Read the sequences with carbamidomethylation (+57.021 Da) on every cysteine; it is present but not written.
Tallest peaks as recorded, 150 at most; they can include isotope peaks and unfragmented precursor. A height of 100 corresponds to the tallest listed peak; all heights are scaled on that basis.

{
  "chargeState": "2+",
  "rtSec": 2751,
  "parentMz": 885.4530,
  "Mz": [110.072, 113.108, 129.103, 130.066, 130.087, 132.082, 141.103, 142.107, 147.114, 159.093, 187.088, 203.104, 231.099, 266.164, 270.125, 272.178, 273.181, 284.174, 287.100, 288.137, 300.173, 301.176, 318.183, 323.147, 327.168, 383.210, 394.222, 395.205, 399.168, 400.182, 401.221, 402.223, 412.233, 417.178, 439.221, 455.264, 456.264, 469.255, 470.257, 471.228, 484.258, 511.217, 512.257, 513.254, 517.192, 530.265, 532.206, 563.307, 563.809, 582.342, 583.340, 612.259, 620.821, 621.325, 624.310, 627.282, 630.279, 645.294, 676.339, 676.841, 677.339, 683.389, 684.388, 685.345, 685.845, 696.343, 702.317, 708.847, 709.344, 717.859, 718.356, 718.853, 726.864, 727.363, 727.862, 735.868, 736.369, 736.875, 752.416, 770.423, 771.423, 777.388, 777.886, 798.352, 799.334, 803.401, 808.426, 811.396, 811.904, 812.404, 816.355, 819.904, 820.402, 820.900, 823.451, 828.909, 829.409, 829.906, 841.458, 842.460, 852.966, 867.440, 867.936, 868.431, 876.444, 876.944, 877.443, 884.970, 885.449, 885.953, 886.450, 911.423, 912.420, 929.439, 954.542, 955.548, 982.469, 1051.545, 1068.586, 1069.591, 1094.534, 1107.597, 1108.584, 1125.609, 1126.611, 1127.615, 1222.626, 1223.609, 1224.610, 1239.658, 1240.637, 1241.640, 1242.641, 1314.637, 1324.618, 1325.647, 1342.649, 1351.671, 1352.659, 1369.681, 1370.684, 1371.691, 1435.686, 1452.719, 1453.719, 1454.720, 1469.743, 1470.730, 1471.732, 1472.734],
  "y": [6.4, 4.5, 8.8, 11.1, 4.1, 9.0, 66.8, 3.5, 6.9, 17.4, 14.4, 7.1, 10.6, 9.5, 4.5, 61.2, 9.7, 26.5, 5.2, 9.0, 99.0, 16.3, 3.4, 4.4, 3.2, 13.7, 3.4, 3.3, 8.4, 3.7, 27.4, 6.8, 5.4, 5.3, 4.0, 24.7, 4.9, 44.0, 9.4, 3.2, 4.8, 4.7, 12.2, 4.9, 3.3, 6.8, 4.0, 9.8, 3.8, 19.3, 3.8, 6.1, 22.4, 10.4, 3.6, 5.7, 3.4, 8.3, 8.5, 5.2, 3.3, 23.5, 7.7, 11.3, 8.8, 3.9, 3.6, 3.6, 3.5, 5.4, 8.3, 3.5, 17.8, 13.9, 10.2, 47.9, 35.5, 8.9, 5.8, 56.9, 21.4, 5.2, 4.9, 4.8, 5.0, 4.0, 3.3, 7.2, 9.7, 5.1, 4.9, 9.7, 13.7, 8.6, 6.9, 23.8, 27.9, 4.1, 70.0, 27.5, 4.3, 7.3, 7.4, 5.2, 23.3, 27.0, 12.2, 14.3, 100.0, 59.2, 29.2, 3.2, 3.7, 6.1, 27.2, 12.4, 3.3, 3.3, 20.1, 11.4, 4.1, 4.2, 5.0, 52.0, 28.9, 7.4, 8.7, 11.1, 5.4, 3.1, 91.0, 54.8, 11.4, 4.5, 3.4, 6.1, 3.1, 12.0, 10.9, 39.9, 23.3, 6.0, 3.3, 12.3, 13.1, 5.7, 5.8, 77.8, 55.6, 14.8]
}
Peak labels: 147.114 -> y1+ +K, 284.174 -> y2+ +H, 412.233 -> y3+ +Q, 469.255 -> y4+ +G, 582.342 -> y5+ +L, 683.389 -> y6+ +T, 770.423 -> y7+ +S, 841.458 -> y8+ +A, 954.542 -> y9+ +L, 1068.586 -> y10+ +N, 1125.609 -> y11+ +G, 563.307 -> y11++, 1240.637 -> y12+ +D, 620.821 -> y12++, 1369.681 -> y13+ +E, 685.345 -> y13++, 1470.730 -> y14+ +T, 735.868 -> y14++, 828.909 -> y15++ +W, 300.173 -> b2+ +IW, 401.221 -> b3+ +T, 530.265 -> b4+ +E, 645.294 -> b5+ +D, 702.317 -> b6+ +G, 816.355 -> b7+ +N, 929.439 -> b8+ +L, 129.103 -> y1-H2O+, 130.087 -> y1-NH3+, 266.164 -> y2-H2O+, 394.222 -> y3-H2O+, 395.205 -> y3-NH3+, 752.416 -> y7-H2O+, 823.451 -> y8-H2O+, 1107.597 -> y11-H2O+, 1108.584 -> y11-NH3+, 1222.626 -> y12-H2O+, 1223.609 -> y12-NH3+, 1351.671 -> y13-H2O+, 676.339 -> y13-H2O++, 1452.719 -> y14-H2O+, 726.864 -> y14-H2O++, 819.904 -> y15-H2O++, 820.402 -> y15-NH3++, 383.210 -> b3-H2O+, 512.257 -> b4-H2O+, 627.282 -> b5-H2O+, 798.352 -> b7-H2O+, 799.334 -> b7-NH3+, 912.420 -> b8-NH3+, 982.469 -> b9-H2O+, 272.178 -> a2+, 876.444 -> precursor-H2O++, 885.449 -> precursor++, 203.104 -> TE-CO internal, 231.099 -> TE internal, 270.125 -> WT-H2O internal, 287.100 -> DGN internal, 288.137 -> WT internal, 323.147 -> GQH internal, 399.168 -> WTE-H2O internal, 400.182 -> DGNL internal, 417.178 -> WTE internal, 532.206 -> WTED internal, 110.072 -> immonium H, 159.093 -> immonium W, 273.181 -> a2+ 13C, 301.176 -> b2+ 13C, 402.223 -> b3+ 13C, 470.257 -> y4+ 13C, 563.809 -> y11++ 13C, 583.340 -> y5+ 13C, 621.325 -> y12++ 13C, 676.841 -> y13-H2O++ 13C, 677.339 -> y13-H2O++ 13C2, 684.388 -> y6+ 13C, 685.845 -> y13++ 13C, 727.363 -> y14-H2O++ 13C, 727.862 -> y14-H2O++ 13C2, 736.369 -> y14++ 13C, 736.875 -> y14++ 13C2, 771.423 -> y7+ 13C, 820.900 -> y15-NH3++ 13C, 829.409 -> y15++ 13C, 829.906 -> y15++ 13C2, 842.460 -> y8+ 13C, 876.944 -> precursor-H2O++ 13C, 877.443 -> precursor-H2O++ 13C2, 885.953 -> precursor++ 13C, 886.450 -> precursor++ 13C2, 955.548 -> y9+ 13C, 1069.591 -> y10+ 13C, 1126.611 -> y11+ 13C, 1127.615 -> y11+ 13C2, 1224.610 -> y12-NH3+ 13C, 1241.640 -> y12+ 13C, 1242.641 -> y12+ 13C2, 1370.684 -> y13+ 13C, 1371.691 -> y13+ 13C2, 1453.719 -> y14-H2O+ 13C, 1454.720 -> y14-H2O+ 13C2, 1471.732 -> y14+ 13C, 1472.734 -> y14+ 13C2
Likeliest peptide: IWTEDGNLASTLGQHK (medium); alternatively IWTEN(+0.98)GNLASTLGQHK (very low)
More than one sequence is compatible with the scan.
Precursor neutral mass: 1768.891 Da

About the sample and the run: Material from Homo sapiens was analysed. Protease for the digest: trypsin. Fragmented by HCD.